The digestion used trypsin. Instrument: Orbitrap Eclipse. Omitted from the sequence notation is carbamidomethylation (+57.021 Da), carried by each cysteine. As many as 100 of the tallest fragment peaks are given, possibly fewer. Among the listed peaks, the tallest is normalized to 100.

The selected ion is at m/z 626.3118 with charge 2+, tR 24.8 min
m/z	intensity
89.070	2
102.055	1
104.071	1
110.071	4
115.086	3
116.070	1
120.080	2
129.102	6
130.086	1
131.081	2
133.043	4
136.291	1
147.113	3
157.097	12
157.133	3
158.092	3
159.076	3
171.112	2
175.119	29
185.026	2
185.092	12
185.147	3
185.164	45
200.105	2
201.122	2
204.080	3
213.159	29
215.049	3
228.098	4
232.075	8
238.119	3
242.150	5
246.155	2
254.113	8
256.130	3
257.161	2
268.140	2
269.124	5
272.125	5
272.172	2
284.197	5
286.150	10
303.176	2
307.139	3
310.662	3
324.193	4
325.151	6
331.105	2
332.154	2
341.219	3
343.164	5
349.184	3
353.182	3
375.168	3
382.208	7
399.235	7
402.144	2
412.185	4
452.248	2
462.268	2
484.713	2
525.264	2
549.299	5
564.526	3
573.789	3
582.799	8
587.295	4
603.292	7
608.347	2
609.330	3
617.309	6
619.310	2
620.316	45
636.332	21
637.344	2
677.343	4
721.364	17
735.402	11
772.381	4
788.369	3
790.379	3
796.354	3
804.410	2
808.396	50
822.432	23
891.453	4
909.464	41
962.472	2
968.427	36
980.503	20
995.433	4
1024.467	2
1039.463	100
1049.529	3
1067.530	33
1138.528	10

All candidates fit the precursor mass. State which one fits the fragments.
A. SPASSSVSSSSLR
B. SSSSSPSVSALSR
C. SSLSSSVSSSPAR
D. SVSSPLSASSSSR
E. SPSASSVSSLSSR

Selected: E, SPSASSVSSLSSR. b and y ions with a match: 12 for A, 3 for B, 3 for C, 4 for D and 14 for E.

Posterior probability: 0.99
What each peak is:
* 909.464 = y_9
* 1067.530 = y_11
* 175.119 = y_1
* 822.432 = y_8
* 636.332 = y_6
* 980.503 = y_10
* 157.097 = a_2
* 185.092 = b_2
* 735.402 = y_7
* 582.799 = y_12++
* 254.113 = b_3-H2O
* 325.151 = b_4-H2O
* 617.309 = parent-H2O++
* 272.125 = b_3
* 549.299 = y_5
* 343.164 = b_4
* 412.185 = b_5-H2O
* 891.453 = y_9-H2O
* 349.184 = y_3
* 238.119 = internal PSA-H2O
* 573.789 = y_12-H2O++
* 1049.529 = y_11-H2O
* 158.092 = y_1-NH3
* 256.130 = internal PSA
* 462.268 = y_4
* 619.310 = y_6-NH3
* 525.264 = y_11-H2O++
* 332.154 = y_3-NH3
Probably co-isolated: IVACSTPYNAR, charge 2, m/z 626.31; its peaks: b_2 213.159, y_2 246.155, b_3 284.197, y_5 620.316, y_6 721.364, y_7 808.396, y_8 968.427, y_9 1039.463, y_10 1138.528